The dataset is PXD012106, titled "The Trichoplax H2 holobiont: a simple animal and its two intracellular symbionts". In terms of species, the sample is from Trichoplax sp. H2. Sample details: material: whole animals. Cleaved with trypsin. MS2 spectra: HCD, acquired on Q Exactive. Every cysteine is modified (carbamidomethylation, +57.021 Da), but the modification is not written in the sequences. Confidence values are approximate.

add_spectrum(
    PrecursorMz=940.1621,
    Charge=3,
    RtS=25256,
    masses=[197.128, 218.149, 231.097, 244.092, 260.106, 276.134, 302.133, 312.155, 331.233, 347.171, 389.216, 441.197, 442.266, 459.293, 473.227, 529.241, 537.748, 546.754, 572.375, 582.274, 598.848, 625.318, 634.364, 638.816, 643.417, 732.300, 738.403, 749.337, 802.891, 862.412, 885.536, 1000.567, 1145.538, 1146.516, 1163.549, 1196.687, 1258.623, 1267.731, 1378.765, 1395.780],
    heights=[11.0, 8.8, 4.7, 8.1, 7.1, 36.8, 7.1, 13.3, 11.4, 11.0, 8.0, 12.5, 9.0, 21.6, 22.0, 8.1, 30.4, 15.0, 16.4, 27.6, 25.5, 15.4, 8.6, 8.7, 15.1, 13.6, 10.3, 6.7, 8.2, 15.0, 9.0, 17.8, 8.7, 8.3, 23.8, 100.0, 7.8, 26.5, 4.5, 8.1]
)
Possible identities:
- QMVDQFLTEALFQAPVDELAIQLAK	99%
Modifications: none; Precursor mass error: +0.8 ppm; Backbone bonds with an ion: 14 of 24; Protein: Carboxylic ester hydrolase (TRIADDRAFT_19242, B3RKC5); Protein positions: 406-430; Neutral mass: 2817.464 Da
Labelled peaks: y11 (1196.687), internal QF (276.134), y12 (1267.731), y11++ (598.848), b10 (1163.549), y4 (459.293), y9 (1000.567), y5 (572.375), internal PVDELA (625.318), y6 (643.417), b7 (862.412), b6-NH3 (732.300), internal PVD (312.155), internal PVDE (441.197), y3 (331.233), internal PV (197.128), internal FQA (347.171), y8 (885.536), y4-NH3 (442.266), y2 (218.149), b10-H2O (1145.538), y12++ (634.364), b10-NH3 (1146.516), y13 (1395.780), internal DQ (244.092), internal QFL (389.216), b11-H2O (1258.623), internal TEA (302.133), b2 (260.106), b6 (749.337), internal TE (231.097), y13-NH3 (1378.765)